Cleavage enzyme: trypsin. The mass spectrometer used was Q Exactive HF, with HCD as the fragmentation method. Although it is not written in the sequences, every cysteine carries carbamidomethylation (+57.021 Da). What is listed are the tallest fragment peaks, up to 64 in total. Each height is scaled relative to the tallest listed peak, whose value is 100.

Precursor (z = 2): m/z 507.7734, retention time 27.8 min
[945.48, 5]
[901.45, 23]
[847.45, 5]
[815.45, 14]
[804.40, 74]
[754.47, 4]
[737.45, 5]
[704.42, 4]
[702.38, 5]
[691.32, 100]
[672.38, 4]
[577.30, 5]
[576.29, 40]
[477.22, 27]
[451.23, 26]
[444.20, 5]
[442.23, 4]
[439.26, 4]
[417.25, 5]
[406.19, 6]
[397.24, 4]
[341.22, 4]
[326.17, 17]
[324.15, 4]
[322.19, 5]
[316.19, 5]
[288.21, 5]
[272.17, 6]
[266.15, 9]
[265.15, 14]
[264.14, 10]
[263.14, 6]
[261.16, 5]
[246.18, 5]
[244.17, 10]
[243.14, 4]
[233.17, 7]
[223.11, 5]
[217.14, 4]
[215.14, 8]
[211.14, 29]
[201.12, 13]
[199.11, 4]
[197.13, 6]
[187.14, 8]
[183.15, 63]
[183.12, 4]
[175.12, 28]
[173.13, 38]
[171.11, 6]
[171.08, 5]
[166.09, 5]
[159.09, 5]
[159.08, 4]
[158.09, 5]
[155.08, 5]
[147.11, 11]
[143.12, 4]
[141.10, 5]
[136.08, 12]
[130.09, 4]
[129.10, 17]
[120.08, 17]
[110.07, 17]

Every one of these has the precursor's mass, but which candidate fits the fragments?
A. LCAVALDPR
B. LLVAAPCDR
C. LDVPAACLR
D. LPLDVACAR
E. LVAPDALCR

Which one? D, LPLDVACAR.

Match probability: 0.99
Annotated peaks: 143.12 = int VA-CO | 158.09 = y1-NH3+ | 171.11 = int VA | 175.12 = y1+ | 183.15 = a2+ | 211.14 = b2+ | 326.17 = int PLD | 406.19 = y3+ | 442.23 = y8-H2O++ | 451.23 = y8++ | 477.22 = y4+ | 576.29 = y5+ | 691.32 = y6+ | 804.40 = y7+ | 901.45 = y8+